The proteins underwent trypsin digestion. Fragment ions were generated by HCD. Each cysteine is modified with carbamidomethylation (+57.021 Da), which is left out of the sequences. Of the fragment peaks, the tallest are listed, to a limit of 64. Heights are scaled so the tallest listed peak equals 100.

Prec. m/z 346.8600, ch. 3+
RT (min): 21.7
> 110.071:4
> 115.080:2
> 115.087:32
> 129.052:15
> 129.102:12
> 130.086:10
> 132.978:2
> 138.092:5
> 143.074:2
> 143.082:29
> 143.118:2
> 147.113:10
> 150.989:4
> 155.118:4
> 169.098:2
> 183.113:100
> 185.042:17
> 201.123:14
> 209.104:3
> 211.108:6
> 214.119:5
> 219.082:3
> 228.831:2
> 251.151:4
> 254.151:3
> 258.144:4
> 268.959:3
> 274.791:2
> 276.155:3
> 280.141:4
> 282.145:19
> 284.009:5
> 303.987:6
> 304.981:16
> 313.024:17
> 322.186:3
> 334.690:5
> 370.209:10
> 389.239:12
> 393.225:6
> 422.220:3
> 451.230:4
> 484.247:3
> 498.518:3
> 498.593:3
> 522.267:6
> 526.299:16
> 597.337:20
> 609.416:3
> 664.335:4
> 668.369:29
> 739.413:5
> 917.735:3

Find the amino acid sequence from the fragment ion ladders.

Precursor neutral mass is 1037.558 Da (m/z 346.8600, charge state 3+).

y series (read from the C-terminus; start 19.018, water plus a proton):
y1 147.113: +128.095 = K
y2 276.155: +129.042 = E
y3 389.239: +113.084 = L/I
y4 526.299: +137.060 = H
y5 597.337: +71.038 = A
y6 668.369: +71.032 = A
y7 739.413: +71.044 = A
Last y ion to MH+: 299.15 = perhaps L/I + W (order unknown)

So far the sequence reads <gap 299.15>AAAHLEK, with masses in place of the unread parts. Mass does not tell L from I, so L stands for either.

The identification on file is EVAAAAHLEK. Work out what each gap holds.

EVA weighs 299.148, for the gap of 299.15.
Its calculated mass is 1037.551 Da, and the precursor gives 1037.558.

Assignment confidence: 0.90
Fragment matches:
| m/z | ion |
|---|---|
| 147.113 | y1 |
| 276.155 | y2 |
| 389.239 | y3 |
| 526.299 | y4 |
| 597.337 | y5 |
| 668.369 | y6 |
| 334.690 | y6(2+) |
| 739.413 | y7 |
| 370.209 | y7(2+) |
| 129.102 | y1-H2O |
| 130.086 | y1-NH3 |
| 258.144 | y2-H2O |
| 211.108 | b2-H2O |
| 282.145 | b3-H2O |
| 201.123 | a2 |
| 214.119 | int AAA |
| 280.141 | int AAH |
| 322.186 | int AHL |
| 393.225 | int AAHL |
| 451.230 | int AHLE |
| 110.071 | Imm-H |